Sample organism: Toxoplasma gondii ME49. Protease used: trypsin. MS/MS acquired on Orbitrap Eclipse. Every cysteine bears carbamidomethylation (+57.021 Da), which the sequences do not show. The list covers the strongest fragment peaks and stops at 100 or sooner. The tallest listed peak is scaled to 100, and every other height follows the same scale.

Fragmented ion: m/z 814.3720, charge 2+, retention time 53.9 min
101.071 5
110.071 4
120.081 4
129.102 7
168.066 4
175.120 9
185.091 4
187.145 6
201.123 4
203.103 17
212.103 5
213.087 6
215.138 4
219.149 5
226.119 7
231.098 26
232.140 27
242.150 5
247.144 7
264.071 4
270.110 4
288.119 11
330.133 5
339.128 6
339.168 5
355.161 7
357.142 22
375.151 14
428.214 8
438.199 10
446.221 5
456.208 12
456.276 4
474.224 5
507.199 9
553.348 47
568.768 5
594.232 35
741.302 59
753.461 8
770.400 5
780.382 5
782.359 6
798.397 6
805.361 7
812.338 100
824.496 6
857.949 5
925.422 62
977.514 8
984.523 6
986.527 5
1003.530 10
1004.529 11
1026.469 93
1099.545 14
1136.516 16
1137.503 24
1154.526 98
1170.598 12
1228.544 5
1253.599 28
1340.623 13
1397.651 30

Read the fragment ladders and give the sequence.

Precursor: m/z 814.3720; charge: 2+; neutral mass: 1626.729 Da.

With water plus a proton (19.018) as the starting point, the y ladder from the C-terminus reads:
y1 175.120: +156.102 = R
y2 232.140: +57.020 = G
y4 507.199: +275.059 = a gap that fits C(+57.02) + D (order open)
y5 594.232: +87.033 = S
y6 741.302: +147.070 = F
y7 812.338: +71.036 = A
y8 925.422: +113.084 = L/I
y9 1026.469: +101.047 = T
y10 1154.526: +128.057 = Q
y11 1253.599: +99.073 = V
y12 1340.623: +87.024 = S
y13 1397.651: +57.028 = G
The last y ion falls 230.09 short of MH+, which corresponds to a gap that fits E + T (order open)

b ions in order from the N-terminus, measured from a proton (1.007):
b2 231.098: +230.091 = a gap that fits E + T, or M + V (order open)
b3 288.119: +57.021 = G
b4 375.151: +87.032 = S
b5 474.224: +99.073 = V

Reading, N- to C-terminus: <230.091>GSVQTLAFS<275.059>GR (unresolved stretches are given as masses). L = Leu or Ile.

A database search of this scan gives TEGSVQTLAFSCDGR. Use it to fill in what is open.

TE weighs 230.090, for the gap of 230.091.
C[Carbamidomethyl]D weighs 275.058, for the gap of 275.059.
The whole peptide comes to 1626.731 Da, against 1626.729 measured.

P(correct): 99%
Interpreted peaks:
m/z 101.071: imm(Q)
m/z 120.081: imm(F)
m/z 175.120: y1+
m/z 187.145: TL-CO internal
m/z 203.103: a2+
m/z 213.087: b2-H2O+
m/z 215.138: TL internal
m/z 231.098: b2+
m/z 232.140: y2+
m/z 270.110: b3-H2O+
m/z 288.119: b3+
m/z 357.142: b4-H2O+
m/z 375.151: b4+
m/z 456.208: b5-H2O+
m/z 474.224: b5+
m/z 507.199: y4+
m/z 568.768: y10-H2O++
m/z 594.232: y5+
m/z 741.302: y6+
m/z 798.397: b8-H2O+
m/z 805.361: p-H2O++
m/z 812.338: y7+
m/z 925.422: y8+
m/z 1026.469: y9+
m/z 1136.516: y10-H2O+
m/z 1137.503: y10-NH3+
m/z 1154.526: y10+
m/z 1253.599: y11+
m/z 1340.623: y12+
m/z 1397.651: y13+